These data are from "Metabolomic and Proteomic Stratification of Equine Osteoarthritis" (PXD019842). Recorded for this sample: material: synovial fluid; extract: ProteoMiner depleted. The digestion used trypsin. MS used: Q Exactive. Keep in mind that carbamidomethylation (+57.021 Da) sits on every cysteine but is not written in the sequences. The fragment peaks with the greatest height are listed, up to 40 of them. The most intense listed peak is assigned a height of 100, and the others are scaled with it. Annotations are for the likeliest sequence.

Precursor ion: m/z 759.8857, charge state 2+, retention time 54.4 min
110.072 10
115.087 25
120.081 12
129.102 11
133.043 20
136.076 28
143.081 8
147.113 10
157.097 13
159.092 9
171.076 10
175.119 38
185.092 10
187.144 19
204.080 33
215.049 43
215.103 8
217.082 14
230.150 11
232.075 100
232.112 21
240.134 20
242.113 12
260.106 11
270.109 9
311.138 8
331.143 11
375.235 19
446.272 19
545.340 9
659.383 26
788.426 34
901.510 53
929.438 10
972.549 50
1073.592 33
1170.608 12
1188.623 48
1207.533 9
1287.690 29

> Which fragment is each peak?
133.04 is imm C(cam) | 175.12 is y1 | 204.08 is a2 | 215.10 is internal VD | 217.08 is internal DT | 232.08 is b2 | 232.11 is internal CV-CO | 260.11 is internal CV | 331.14 is b3 | 375.24 is y3 | 446.27 is y4 | 545.34 is y5 | 659.38 is y6 | 788.43 is y7 | 901.51 is y8 | 972.55 is y9 | 1073.59 is y10 | 1170.61 is y11-H2O | 1188.62 is y11 | 1287.69 is y12

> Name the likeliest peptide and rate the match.
ACVDTALENVASLR - almost certain

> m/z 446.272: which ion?
The ion at m/z 446.272 is y4, corresponding to the last 4 residues (ASLR), charge 1+.